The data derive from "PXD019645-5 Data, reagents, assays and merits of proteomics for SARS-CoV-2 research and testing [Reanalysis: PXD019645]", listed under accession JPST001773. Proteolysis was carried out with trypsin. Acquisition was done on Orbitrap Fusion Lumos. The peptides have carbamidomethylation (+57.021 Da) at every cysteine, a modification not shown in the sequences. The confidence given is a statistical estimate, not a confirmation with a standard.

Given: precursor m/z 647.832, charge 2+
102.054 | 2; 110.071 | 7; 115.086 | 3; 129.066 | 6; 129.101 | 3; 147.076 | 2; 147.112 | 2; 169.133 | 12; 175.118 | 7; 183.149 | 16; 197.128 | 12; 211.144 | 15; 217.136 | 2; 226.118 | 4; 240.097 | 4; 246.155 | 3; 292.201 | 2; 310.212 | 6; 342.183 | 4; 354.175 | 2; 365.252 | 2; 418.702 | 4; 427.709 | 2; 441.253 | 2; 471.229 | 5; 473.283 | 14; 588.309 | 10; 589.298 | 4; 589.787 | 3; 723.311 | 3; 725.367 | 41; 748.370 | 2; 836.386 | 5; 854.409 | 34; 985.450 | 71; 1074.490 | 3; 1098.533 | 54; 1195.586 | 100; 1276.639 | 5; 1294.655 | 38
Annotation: 102.05 (Imm-E), 110.07 (Imm-H), 169.13 (a2+), 175.12 (y1+), 183.15 (internal PL-CO), 197.13 (b2+), 211.14 (internal PL), 246.16 (y2+), 292.20 (b3-H2O+), 310.21 (b3+), 342.18 (internal PLM), 418.70 (y7-H2O++), 427.71 (y7++), 441.25 (b4+), 471.23 (internal PLME), 473.28 (y4+), 588.31 (y5+), 589.30 (y10-H2O++), 589.79 (y10-NH3++), 723.31 (internal PLMEHD), 725.37 (y6+), 854.41 (y7+), 985.45 (y8+), 1098.53 (y9+), 1195.59 (y10+), 1294.66 (precursor+)
Ranking:
  VPLMEHDNIAR (prob. 0.99)
Calculated mass: 1293.6500 Da
Measured neutral mass: 1293.649 Da
Residues the ladder does not order: N8-I9